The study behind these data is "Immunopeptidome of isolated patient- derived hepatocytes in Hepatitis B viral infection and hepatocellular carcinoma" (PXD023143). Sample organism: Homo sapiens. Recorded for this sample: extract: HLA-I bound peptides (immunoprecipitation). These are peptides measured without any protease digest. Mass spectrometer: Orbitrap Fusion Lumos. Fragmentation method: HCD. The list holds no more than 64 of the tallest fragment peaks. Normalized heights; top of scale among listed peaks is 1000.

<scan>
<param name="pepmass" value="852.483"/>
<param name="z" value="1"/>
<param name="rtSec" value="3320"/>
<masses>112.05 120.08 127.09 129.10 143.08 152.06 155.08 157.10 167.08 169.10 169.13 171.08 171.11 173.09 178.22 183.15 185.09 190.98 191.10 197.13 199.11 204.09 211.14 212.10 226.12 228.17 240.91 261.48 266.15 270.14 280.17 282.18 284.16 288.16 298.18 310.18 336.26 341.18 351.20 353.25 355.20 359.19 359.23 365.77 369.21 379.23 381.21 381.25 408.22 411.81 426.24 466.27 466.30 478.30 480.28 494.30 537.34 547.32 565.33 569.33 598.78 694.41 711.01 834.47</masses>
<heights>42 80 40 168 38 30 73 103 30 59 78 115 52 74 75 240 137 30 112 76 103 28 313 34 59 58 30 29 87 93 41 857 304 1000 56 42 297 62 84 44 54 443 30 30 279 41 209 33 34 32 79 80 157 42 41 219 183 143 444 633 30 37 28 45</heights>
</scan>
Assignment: SPVPIAPTA [99%]
Bond coverage: 6 of 8
Organism: Homo sapiens
Stretches of unproven order: S1-P2, T8-A9
Ions assigned:
ion	m/z
a2	157.10
internal-AP	169.10
internal-PV-CO	169.13
internal-PT-CO	171.11
y2-H2O	173.09
internal-PI-CO	183.15
b2	185.09
y2	191.10
internal-PV	197.13
internal-PT	199.11
internal-PI	211.14
y3-H2O	270.14
internal-PIA	282.18
b3	284.16
y3	288.16
y4-H2O	341.18
y4	359.19
internal-PIAP	379.23
b4	381.21
internal-VPIA	381.25
a5	466.30
internal-PVPIA	478.30
internal-PIAPT	480.28
b5	494.30
a6	537.34
b6-H2O	547.32
b6	565.33
y6	569.33
parent-H2O	834.47